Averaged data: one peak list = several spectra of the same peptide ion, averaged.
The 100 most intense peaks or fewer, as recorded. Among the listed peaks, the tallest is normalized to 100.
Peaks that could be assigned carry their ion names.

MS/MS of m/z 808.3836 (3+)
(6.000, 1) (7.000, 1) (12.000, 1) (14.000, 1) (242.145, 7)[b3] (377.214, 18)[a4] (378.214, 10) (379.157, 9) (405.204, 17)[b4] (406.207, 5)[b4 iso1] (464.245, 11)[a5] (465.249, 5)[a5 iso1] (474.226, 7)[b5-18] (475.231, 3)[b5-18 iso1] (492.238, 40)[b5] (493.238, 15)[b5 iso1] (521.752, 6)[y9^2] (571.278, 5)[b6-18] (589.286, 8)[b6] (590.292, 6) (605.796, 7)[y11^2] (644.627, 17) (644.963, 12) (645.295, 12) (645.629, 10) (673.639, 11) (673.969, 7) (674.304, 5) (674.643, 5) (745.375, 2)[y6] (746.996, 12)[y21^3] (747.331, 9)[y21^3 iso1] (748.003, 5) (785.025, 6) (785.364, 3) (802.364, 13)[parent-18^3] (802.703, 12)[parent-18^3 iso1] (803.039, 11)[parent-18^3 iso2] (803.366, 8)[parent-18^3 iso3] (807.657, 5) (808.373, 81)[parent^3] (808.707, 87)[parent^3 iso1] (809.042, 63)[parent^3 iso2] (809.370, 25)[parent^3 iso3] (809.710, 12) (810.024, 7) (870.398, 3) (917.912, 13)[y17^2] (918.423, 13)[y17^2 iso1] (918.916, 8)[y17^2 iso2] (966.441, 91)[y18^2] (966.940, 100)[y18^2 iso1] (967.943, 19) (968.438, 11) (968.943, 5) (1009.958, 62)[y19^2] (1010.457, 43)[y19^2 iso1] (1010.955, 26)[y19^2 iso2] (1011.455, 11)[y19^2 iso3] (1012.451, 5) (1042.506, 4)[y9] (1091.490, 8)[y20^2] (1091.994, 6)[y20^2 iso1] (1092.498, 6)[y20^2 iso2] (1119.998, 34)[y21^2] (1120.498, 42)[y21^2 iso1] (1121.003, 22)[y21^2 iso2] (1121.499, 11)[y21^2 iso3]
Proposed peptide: AIGYSPPPADDEPAPAESERPEK (prob. 0.90)
Mods: none
Formula: C105H159N27O39
Share of listed intensity explained: 84%
Cleavages seen: 8 of 22
Order not fixed by the main ion series: A1-I2, P7-E12, P13-A14, P15-E17, S18-K23

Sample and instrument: Species: Zea mays. Fragment ions were generated by CID.